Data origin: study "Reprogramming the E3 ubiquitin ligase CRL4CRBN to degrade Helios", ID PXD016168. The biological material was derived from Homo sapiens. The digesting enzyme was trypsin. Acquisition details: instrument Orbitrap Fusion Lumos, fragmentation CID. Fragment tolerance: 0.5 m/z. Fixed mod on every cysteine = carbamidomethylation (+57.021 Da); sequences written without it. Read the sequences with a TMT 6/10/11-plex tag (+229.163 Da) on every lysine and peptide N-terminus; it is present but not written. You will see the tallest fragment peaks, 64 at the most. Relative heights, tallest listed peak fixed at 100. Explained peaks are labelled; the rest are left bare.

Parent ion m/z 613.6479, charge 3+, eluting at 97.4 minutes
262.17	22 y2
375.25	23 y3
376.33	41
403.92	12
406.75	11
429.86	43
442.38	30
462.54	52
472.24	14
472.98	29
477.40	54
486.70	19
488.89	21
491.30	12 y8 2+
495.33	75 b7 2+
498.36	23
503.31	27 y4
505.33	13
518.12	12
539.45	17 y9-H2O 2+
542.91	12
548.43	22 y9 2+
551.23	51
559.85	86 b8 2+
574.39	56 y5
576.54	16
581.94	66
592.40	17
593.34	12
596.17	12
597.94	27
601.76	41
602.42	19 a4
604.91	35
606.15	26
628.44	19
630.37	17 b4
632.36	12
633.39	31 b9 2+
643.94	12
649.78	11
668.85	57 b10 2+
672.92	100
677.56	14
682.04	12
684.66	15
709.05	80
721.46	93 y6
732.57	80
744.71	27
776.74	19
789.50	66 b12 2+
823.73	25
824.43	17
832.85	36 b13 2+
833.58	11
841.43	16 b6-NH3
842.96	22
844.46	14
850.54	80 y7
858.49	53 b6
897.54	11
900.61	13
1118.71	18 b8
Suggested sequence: ALTDNNMEFAQISR (prob. 0.99)
Modified residues: only the fixed ones
Molecular formula: C75[13C]4H128N21[15N]O26S
Share of listed intensity explained: 41%
Cleavages seen: 10 of 13
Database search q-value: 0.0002
Source protein: E3 ubiquitin-protein ligase SHPRH (SHPRH, Q149N8)
Position in protein: 1547-1560
Species: Homo sapiens
Observed mass: 1837.922 Da